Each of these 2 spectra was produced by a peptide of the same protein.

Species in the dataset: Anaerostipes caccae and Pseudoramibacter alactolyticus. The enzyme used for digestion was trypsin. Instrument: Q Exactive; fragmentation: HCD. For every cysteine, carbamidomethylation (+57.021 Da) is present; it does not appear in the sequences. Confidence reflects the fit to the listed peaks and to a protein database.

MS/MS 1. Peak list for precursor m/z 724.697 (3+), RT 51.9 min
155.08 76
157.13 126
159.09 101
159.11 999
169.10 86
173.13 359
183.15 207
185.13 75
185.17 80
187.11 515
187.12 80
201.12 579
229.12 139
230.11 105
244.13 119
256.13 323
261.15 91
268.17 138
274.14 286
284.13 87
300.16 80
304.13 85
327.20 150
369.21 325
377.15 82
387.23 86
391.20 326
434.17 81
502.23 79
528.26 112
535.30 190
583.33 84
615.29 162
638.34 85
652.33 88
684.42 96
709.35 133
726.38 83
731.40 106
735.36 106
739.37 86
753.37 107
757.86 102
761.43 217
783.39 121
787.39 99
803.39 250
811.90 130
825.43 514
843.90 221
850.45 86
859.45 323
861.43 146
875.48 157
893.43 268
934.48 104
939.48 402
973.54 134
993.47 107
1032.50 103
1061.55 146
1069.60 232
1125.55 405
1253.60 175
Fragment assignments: 391.20 is y3 +PM(ox)K; 528.26 is y4 +H; 615.29 is y5 +S; 825.43 is y7 +PL; 939.48 is y8 +N; 1125.55 is y9 +W; 1253.60 is y10 +Q; 757.86 is y12^2 +FN; 843.90 is y14^2 +GD; 893.43 is y15^2 +V; 993.47 is y17^2 +SL; 187.11 is b2 +SV; 274.14 is b3 +S; 387.23 is b4 +L; 327.20 is y3-CH4SO; 761.43 is y7-CH4SO; 875.48 is y8-CH4SO; 861.43 is y15-CH4SO^2; 169.10 is b2-H2O; 256.13 is b3-H2O; 369.21 is b4-H2O; 787.39 is b8-H2O; 159.11 is a2; 173.13 is internal SL-CO; 201.12 is internal SL; 434.17 is internal GDFN; 159.09 is imm(W)
Peptide candidates:
1. SVSLVGDFNQWNPLSHPM(ox)K | very likely

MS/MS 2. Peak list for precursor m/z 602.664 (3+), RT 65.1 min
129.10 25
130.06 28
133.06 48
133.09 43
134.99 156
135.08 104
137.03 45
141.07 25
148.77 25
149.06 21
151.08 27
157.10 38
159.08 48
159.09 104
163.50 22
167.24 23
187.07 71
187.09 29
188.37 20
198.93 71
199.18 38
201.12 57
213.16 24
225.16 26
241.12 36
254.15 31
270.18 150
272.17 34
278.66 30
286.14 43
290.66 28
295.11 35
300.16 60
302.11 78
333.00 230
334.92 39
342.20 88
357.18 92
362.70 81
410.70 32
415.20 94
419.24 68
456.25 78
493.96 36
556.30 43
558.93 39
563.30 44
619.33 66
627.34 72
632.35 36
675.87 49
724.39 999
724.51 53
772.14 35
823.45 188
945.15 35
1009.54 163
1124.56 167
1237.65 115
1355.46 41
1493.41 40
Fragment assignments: 272.17 is y2 +PR; 419.24 is y3 +F; 556.30 is y4 +H; 278.66 is y4^2; 627.34 is y5 +A; 724.39 is y6 +P; 362.70 is y6^2; 823.45 is y7 +V; 1009.54 is y8 +W; 1124.56 is y9 +D; 1237.65 is y10 +L; 619.33 is y10^2; 675.87 is y11^2 +I; 187.07 is b2 +AD; 300.16 is b3 +I; 357.18 is b4 +G; 456.25 is b5 +V; 159.08 is a2; 129.10 is internal GV-CO; 157.10 is internal GV; 213.16 is internal VI; 270.18 is internal IGV; 286.14 is internal DIG; 302.11 is internal DW; 342.20 is internal ILD; 415.20 is internal LDW; 159.09 is imm(W)
Peptide candidates:
1. ADIGVILDWVPAHFPR | near certain

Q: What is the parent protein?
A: 1,4-alpha-glucan branching enzyme GlgB (glgB, B0M9W1, Anaerostipes caccae).

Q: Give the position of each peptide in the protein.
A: SVSLVGDFNQWNPLSHPMK (47-65), ADIGVILDWVPAHFPR (231-246).

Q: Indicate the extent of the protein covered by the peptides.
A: 35 of 766 residues; coverage 5%.